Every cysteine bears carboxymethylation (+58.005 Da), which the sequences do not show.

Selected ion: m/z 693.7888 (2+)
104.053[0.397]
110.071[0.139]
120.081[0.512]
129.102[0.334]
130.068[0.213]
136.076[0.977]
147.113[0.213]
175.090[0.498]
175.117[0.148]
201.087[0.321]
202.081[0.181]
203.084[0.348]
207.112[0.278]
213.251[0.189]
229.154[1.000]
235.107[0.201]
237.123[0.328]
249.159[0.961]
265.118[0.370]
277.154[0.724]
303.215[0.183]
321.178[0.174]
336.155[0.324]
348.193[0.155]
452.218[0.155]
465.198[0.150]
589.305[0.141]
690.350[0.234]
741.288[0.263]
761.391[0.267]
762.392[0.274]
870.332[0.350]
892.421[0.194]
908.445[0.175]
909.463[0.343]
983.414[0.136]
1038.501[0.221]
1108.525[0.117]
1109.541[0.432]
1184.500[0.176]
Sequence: MASNLECQMSSK
Assignment confidence: 99%
Modified residues: only the fixed ones | Chemical formula: C53H91N15O22S3 | Precursor error: +0.4 ppm | Matched intensity: 24% | Bonds covered: 7 of 11 | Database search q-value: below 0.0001 | From protein: KIAA1549 like (KIAA1549L, A0A5F4WJC1) | Order taken from the database: M1-A2, S3-N4, C7-Q8
Matched peaks: a2 175.090 | immonium M 104.053 | y7 870.332 | b2 203.084 | y1-H2O 129.102 | y6 741.288 | y1 147.113 | y10 1184.500 | y3 321.178 | y4 452.218 | y8 983.414

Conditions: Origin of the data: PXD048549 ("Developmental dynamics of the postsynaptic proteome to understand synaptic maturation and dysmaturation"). The study's record names Callithrix jacchus and Mus musculus. Sample details: health: normal; time: adult; extract: postsynaptic density fraction. Proteins were subjected to digestion with trypsin. The instrument was Q Exactive HF-X, and the fragmentation method was HCD.